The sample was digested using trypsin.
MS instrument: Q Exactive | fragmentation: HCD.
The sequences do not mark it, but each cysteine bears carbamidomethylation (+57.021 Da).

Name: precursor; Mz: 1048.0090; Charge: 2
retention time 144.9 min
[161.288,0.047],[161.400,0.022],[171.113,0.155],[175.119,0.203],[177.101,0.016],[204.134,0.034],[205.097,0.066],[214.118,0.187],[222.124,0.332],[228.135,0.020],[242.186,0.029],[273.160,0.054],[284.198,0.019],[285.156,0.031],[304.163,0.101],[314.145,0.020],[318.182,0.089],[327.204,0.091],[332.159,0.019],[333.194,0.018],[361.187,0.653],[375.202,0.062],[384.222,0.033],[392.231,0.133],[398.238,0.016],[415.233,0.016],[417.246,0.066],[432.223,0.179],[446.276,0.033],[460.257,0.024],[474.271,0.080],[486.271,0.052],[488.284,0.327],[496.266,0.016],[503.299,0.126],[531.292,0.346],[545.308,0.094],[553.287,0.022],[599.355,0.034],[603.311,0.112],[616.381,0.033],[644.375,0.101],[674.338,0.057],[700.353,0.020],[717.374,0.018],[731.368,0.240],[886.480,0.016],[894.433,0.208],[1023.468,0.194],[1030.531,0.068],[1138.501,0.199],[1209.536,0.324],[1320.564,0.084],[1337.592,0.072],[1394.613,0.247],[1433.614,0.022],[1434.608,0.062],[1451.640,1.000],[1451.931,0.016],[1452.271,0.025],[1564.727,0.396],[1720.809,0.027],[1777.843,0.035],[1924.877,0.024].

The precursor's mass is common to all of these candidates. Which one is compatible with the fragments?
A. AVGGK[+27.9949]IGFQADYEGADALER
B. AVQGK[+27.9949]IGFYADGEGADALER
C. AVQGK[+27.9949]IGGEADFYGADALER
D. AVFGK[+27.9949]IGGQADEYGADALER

Candidate D, AVFGK[+27.9949]IGGQADEYGADALER. Matched b and y ions stand at 16 for A, 9 for B, 10 for C and 24 for D.

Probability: 90%
Interpreted peaks: b(2) 171.11 | y(1) 175.12 | int. FG-CO 177.10 | int. FG 205.10 | int. GK[+27.9949] 214.12 | int. IGG 228.14 | y(2) 304.16 | int. GGQA 314.15 | b(3) 318.18 | int. GK[+27.9949]I 327.20 | int. FGK[+27.9949] 361.19 | b(4) 375.20 | int. GK[+27.9949]IG 384.22 | y(3) 417.25 | int. VFGK[+27.9949] 460.26 | int. FGK[+27.9949]I 474.27 | y(4) 488.28 | a(5) 503.30 | b(5) 531.29 | y(5) 603.31 | a(6) 616.38 | b(6) 644.38 | y(6) 674.34 | y(7) 731.37 | b(9) 886.48 | y(8) 894.43 | y(9) 1023.47 | y(10) 1138.50 | y(11) 1209.54 | y(12)-NH3 1320.56 | y(12) 1337.59 | y(13) 1394.61 | y(14)-H2O 1433.61 | y(14)-NH3 1434.61 | y(14) 1451.64 | y(15) 1564.73 | y(16) 1720.81 | y(17) 1777.84 | y(18) 1924.88